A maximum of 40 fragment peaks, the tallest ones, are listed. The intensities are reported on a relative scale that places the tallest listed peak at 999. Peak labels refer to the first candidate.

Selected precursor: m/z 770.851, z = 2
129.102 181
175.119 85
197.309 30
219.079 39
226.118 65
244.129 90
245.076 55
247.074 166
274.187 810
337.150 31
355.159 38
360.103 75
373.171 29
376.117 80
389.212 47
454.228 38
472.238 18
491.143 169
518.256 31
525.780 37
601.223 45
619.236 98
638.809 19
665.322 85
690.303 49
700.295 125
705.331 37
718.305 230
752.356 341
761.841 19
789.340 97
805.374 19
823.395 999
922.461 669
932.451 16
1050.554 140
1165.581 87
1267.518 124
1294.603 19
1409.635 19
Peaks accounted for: y1 (175.119) | a2 (219.079) | DK internal (244.129) | DE internal (245.076) | b2 (247.074) | y2 (274.187) | EDK-18 internal (355.159) | DED internal (360.103) | EDK internal (373.171) | b3 (376.117) | y3 (389.212) | EDKV internal (472.238) | b4 (491.143) | y4 (518.256) | y9^2 (525.780) | b5-18 (601.223) | b5 (619.236) | y11-18^2 (638.809) | y5 (665.322) | b6-18 (700.295) | y12^2 (705.331) | b6 (718.305) | y6 (752.356) | p-18^2 (761.841) | b7 (789.340) | y7-18 (805.374) | y7 (823.395) | y8 (922.461) | y9 (1050.554) | y10 (1165.581) | b11 (1267.518) | y12 (1409.635)
Putative IDs:
#1 MDEDKVASFEDVR [confident]
Theoretical neutral mass: 1539.6875 Da | Explained intensity: 92% | Bonds covered: 12 of 12 | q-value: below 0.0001 | Organism: Sordaria macrospora | Precursor neutral mass: 1539.687 Da

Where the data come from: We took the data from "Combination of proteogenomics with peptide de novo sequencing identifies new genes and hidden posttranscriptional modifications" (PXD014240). Source species: Sordaria macrospora. Proteins were proteolysed with trypsin.